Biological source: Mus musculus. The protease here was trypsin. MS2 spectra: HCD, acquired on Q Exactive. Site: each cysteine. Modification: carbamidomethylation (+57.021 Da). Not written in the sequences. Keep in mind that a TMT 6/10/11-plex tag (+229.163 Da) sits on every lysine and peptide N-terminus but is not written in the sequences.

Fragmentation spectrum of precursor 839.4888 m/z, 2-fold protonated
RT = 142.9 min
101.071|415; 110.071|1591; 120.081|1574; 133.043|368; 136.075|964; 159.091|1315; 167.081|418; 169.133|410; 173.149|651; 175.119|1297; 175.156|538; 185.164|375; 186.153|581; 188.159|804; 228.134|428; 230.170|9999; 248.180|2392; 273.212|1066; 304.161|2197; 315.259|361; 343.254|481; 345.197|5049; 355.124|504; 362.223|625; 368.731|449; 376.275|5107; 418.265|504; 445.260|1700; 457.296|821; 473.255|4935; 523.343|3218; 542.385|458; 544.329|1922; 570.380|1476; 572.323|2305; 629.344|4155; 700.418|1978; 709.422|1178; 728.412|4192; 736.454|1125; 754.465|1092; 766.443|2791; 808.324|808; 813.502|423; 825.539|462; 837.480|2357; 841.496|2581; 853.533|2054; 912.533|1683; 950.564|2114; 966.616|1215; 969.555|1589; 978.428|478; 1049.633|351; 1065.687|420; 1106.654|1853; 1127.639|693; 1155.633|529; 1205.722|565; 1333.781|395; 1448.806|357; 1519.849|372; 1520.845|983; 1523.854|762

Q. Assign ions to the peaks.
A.
y1 +K: 376.28
y2 +F: 523.34
y3 +W: 709.42
y4 +G: 766.44
y5 +A: 837.48
y6 +L: 950.56
y7 +V: 1049.63
y8 +G: 1106.65
y9 +V: 1205.72
y10 +Q: 1333.78
b1 +D: 345.20
b2 +Q: 473.26
b3 +V: 572.32
b4 +G: 629.34
b5 +V: 728.41
b6 +L: 841.50
b7 +A: 912.53
b8 +G: 969.56
b9 +W: 1155.63
a2: 445.26
a3: 544.33
a5: 700.42
a6: 813.50
a9: 1127.64
internal QV: 228.13
imm Q: 101.07
imm F: 120.08
imm W: 159.09
whole tag: 230.17

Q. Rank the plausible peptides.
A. DQVGVLAGWFK (very strong, 99%)

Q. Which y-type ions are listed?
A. y1, y2, y3, y4, y5, y6, y7, y8, y9 and y10.

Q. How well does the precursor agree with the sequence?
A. The m/z should be 839.4901 in theory, so the error is -1.5 ppm.

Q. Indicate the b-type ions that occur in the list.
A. b1, b2, b3, b4, b5, b6, b7, b8 and b9.